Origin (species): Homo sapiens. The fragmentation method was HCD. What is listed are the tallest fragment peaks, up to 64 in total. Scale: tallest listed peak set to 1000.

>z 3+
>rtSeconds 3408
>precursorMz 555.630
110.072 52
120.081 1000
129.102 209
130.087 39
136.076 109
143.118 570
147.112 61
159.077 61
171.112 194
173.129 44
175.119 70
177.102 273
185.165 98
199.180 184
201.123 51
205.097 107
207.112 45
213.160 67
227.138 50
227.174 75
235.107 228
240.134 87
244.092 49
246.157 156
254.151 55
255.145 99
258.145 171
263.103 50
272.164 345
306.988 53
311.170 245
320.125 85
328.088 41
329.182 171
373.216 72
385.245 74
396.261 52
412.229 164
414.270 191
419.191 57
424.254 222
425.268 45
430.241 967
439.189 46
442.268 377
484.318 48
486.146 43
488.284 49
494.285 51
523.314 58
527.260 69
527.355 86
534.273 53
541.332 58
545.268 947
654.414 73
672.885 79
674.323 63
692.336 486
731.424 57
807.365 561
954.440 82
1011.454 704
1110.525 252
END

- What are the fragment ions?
  175.119,y1
373.216,y3
430.241,y4
545.268,y5
692.336,y6
807.365,y7
954.440,y8
1011.454,y9
1110.525,y10
171.112,b2
258.145,b3
329.182,b4
442.268,b5
654.414,b7
255.145,y2-NH3
412.229,y4-H2O
207.112,y4-NH3^2
527.260,y5-H2O
674.323,y6-H2O
240.134,b3-H2O
311.170,b4-H2O
424.254,b5-H2O
143.118,a2
414.270,a5
159.077,int SA
173.129,int IS-CO
177.102,int GF-CO
185.165,int IV-CO
199.180,int LI-CO
201.123,int IS
205.097,int GF
213.160,int IV
227.174,int LI
235.107,int FD-CO
263.103,int FD
320.125,int GFD
385.245,int ISAL
419.191,int VGFD
120.081,immonium F

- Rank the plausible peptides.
  GISALIVGFDFDGTPR [fairly confident]

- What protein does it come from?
  Proteasome subunit alpha type-7 (PSMA7, O14818), residues 128 to 143.